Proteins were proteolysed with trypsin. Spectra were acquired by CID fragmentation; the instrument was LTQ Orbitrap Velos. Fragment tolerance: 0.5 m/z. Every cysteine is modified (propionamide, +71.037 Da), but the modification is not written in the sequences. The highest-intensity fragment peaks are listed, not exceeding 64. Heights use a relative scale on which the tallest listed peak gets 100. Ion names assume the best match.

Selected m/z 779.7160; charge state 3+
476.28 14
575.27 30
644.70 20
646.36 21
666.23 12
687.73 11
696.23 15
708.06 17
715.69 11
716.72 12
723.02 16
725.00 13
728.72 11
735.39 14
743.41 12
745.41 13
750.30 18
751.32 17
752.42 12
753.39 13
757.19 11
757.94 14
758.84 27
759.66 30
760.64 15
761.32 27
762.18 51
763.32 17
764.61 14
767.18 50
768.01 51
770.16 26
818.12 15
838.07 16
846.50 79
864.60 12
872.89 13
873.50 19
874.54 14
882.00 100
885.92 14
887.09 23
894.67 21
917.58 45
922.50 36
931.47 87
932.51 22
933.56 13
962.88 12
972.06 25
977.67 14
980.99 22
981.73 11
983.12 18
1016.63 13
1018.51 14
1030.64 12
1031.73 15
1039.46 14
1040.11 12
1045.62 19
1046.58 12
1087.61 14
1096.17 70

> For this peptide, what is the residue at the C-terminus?
K, that is, lysine.

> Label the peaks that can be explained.
- y8, 874.54
- y10 +NG, 1045.62
- y15(2+), 767.18
- y16(2+) +T, 818.12
- y17(2+) +G, 846.50
- y18(2+) +A, 882.00
- y20(2+) +VV, 980.99
- b5, 476.28
- b6 +V, 575.27
- b7 +A, 646.36
- b21(2+), 983.12
- b23(2+) +LI, 1096.17
- b20-H2O(2+), 917.58
- y9 or y19(2+), 931.47
- y10 M+1, 1046.58

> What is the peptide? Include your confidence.
DGGFVVAGTTGSWGNGDSDALLIK
How sure: 99%

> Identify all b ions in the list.
b5, b6, b7, b21 and b23.

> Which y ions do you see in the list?
y8, y10, y15, y16, y17, y18 and y20.